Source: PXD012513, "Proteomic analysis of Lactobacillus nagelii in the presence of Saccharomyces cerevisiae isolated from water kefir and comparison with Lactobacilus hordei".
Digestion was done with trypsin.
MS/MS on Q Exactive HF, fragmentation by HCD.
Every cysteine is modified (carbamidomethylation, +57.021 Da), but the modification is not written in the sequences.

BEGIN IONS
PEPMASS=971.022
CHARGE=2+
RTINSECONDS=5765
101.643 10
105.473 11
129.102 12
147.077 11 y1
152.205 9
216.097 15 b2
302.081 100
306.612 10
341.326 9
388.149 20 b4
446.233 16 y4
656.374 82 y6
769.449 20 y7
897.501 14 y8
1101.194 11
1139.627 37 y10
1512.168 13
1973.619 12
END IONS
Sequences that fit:
1) NTGDLSTIELQLPLKGNQ 0.90
Molecular formula: C83H141N23O30; Matched intensity: 52%; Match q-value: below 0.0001; Organism: Liquorilactobacillus hordei; Precursor neutral mass: 1940.029 Da; Order taken from the database: N1-T2, G3-D4, L5-I8, E9-L10, P13-L14, K15-N17